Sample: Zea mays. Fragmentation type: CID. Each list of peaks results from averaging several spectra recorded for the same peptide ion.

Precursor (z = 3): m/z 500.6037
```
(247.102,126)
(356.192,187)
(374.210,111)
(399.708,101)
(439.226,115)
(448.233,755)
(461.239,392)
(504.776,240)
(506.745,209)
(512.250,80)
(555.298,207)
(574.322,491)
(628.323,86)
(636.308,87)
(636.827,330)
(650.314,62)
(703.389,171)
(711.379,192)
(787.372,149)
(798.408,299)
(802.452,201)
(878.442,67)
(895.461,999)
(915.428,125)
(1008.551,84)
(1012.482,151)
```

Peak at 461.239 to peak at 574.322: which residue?
They sit 113.083 apart, and that matches leucine or isoleucine (L/I) (residue mass 113.084).

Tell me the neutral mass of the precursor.
Result 1498.789 Da; calc: (m/z − 1.00728) × 3.

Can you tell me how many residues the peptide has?
It has 15 residues.

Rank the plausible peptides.
GGIYTLPSHLSGAAR
P(correct): 99%

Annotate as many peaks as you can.
374.210 y4 | 461.239 y5 | 574.322 y6 | 711.379 y7 | 356.192 y7²⁺ | 798.408 y8 | 399.708 y8²⁺ | 895.461 y9 | 448.233 y9²⁺ | 1008.551 y10 | 504.776 y10²⁺ | 555.298 y11²⁺ | 636.827 y12²⁺ | 878.442 y9-NH3 | 439.226 y9-H2O²⁺

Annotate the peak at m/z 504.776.
Peak m/z 504.776 -> y10²⁺: the last 10 residues (LPSHLSGAAR), charge 2+.

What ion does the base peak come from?
The peak at m/z 895.461 belongs to y9, i.e. the last 9 residues (PSHLSGAAR), charge 1+.